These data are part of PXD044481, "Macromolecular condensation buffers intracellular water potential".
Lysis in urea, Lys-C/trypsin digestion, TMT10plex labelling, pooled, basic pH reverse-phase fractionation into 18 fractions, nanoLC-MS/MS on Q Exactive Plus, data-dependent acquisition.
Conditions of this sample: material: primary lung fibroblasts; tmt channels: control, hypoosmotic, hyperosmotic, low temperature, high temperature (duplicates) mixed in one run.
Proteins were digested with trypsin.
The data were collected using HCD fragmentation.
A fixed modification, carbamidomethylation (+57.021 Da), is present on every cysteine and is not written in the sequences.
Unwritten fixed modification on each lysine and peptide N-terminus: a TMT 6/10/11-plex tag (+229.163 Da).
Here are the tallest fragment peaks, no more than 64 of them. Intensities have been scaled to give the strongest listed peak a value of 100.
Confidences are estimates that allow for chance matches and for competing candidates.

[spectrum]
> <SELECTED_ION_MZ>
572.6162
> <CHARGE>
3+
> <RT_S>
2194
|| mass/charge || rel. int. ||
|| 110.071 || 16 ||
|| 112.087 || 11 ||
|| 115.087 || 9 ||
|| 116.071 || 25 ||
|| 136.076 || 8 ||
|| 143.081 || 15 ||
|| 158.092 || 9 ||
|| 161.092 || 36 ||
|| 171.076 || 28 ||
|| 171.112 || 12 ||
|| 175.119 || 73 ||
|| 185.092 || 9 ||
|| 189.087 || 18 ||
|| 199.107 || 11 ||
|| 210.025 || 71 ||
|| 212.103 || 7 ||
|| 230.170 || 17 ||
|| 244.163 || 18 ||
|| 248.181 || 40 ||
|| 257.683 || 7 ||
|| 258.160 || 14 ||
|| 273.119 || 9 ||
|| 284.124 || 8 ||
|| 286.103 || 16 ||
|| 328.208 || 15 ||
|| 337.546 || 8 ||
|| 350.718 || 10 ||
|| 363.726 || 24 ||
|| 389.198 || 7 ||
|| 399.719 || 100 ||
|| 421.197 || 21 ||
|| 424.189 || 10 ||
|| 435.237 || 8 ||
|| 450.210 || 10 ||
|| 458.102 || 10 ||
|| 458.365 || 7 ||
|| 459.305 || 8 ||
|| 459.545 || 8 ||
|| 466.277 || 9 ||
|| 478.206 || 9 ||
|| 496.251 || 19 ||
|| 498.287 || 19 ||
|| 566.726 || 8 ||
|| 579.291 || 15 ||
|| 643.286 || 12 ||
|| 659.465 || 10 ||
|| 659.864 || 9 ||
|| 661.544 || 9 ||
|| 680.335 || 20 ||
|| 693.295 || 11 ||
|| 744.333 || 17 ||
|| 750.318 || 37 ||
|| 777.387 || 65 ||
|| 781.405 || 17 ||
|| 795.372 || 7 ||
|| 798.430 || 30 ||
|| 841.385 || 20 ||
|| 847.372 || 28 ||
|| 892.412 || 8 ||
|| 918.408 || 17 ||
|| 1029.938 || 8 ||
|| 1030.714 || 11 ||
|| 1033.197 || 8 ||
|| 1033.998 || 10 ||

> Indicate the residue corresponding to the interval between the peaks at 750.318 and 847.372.
It works out to 97.054, which fits proline (P) (residue mass 97.053).

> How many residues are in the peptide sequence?
15 amino acid residues.

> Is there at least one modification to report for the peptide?
No reportable modification.

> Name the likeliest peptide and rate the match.
REPADAPGGGTGMDR
Estimated probability: 0.99

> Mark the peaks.
ion	m/z
y1+	175.119
y4+	478.206
y7+	693.295
y8+	750.318
y9+	847.372
y9++	424.189
y10+	918.408
b2++	258.160
b5+	798.430
b5++	399.719
b6++	435.237
y1-NH3+	158.092
y2-NH3+	273.119
b2-NH3+	498.287
b5-NH3+	781.405
PGG internal	212.103
PAD internal	284.124
Imm-R-NH3	112.087
cleaved tag	230.170

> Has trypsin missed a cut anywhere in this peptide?
Cleavage did not occur after R1; the total is 1.

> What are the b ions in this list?
b2, b5 and b6.

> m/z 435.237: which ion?
m/z 435.237: b6++, the first 6 residues (REPADA), charge 2+.